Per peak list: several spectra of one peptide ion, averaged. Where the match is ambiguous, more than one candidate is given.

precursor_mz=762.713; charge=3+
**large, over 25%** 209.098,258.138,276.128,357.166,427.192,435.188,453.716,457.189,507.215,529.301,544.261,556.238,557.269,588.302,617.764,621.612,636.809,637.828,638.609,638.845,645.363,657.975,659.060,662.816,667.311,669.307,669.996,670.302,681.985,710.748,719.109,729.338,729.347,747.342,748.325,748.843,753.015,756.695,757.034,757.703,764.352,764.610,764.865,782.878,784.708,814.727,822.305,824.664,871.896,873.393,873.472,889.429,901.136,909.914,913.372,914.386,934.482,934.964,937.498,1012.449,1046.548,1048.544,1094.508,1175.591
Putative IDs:
1. PSNQEIDEVVESSVQTHLFK (confidence 90%)
Modified residues: none
Formula: C99H156N26O36
Calculated mass: 2285.1176 Da
Explained peaks: 757.034 = p-NH3+++; 588.302 = y10++; 1012.449 = b9; 1046.548 = y9; 556.238 = b5; 913.372 = b8; 669.307 = b6; 1175.591 = y10; 1094.508 = b10-NH3; 645.363 = y5; 914.386 = b8 M+1; 637.828 = y11++; 427.192 = b4; 756.695 = p-H2O+++

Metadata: The sample originates from Zea mays. Fragmented by CID.